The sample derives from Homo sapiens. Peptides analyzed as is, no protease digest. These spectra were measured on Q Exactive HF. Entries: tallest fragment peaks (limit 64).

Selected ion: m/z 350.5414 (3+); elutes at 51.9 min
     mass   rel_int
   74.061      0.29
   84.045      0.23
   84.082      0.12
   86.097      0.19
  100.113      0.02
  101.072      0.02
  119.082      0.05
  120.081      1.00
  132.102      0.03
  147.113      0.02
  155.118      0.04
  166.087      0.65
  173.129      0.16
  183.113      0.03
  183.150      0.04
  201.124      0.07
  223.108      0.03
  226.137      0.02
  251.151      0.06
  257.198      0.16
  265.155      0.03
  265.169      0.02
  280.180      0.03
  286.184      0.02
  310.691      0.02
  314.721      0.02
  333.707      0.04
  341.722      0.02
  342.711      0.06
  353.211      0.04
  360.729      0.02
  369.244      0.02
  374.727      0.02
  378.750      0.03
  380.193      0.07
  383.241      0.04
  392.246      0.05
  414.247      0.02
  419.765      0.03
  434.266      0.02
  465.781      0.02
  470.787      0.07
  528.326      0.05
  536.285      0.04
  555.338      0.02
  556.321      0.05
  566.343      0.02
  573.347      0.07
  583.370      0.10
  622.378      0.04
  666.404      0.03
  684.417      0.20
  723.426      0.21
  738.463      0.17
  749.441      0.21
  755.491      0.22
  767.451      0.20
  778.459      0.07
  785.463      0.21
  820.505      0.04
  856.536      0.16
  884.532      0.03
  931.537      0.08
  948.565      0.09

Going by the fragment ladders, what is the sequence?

Precursor: m/z 350.5414; charge: 3+; neutral mass: 1048.602 Da.

y series, reading in from the C-terminus, initial value water plus a proton (19.018):
y1 166.087: +147.069 = F
y2 265.155: +99.068 = V
y(n) 820.505: +555.350 = a stretch that the mass alone does not identify
y(n) 948.565: +128.060 = Q
Going from the last y ion to the whole peptide (MH+): 101.04 = T

b series, N-terminal residue first, counted from a proton (1.007):
b(n) 556.321: +555.314 = a stretch that the mass alone does not identify
b(n) 684.417: +128.096 = K
b(n) 785.463: +101.046 = T
b(n) 884.532: +99.069 = V
Difference between MH+ less water and the last b ion: 147.07 = F

The complement of y 820.505 lies 326.21 from b 556.321: a stretch that the mass alone does not identify

Putting the steps together: TQ(326.21 Da)KTVF. This is not a full sequence.

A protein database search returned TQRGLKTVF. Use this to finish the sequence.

326.21: RGL, 326.207 by calculation
Total: 1048.603 Da calculated, 1048.602 Da from the precursor.

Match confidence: high
Assignments:
166.087 → y1 +F
265.155 → y2 +V
820.505 → y7
948.565 → y8 +Q
556.321 → b5
684.417 → b6 +K
342.711 → b6^2+
785.463 → b7 +T
884.532 → b8 +V
931.537 → y8-17
465.781 → y8-18^2+
666.404 → b6-18
333.707 → b6-18^2+
767.451 → b7-18
74.061 → a1
528.326 → a5
856.536 → a8
173.129 → internal TV-28
183.113 → internal TV-18
201.124 → internal TV
84.045 → imm. Q-17
84.082 → imm. K-17
86.097 → imm. L/I
101.072 → imm. Q
120.081 → imm. F